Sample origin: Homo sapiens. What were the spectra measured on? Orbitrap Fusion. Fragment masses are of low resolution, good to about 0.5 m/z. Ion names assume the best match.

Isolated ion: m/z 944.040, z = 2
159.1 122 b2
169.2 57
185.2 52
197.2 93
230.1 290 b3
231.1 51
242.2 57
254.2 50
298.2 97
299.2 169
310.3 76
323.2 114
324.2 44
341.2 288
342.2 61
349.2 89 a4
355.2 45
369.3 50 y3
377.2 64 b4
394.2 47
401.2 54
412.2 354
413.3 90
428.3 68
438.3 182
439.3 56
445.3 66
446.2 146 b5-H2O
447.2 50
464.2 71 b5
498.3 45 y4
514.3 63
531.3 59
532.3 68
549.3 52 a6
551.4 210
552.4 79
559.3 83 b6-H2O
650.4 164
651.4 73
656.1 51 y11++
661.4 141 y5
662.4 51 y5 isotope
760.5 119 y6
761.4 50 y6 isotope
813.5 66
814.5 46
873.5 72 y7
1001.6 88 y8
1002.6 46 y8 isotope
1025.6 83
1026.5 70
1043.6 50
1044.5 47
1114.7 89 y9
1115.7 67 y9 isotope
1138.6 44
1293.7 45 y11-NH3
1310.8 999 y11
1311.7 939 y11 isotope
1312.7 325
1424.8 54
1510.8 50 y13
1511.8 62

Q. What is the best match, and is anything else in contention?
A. TGAFSIPVIQIVYETLK(+8.01) - very strong

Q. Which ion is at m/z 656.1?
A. The peak at m/z 656.1 comes from y11++, that is, the last 11 residues (PVIQIVYETLK), charge 2+.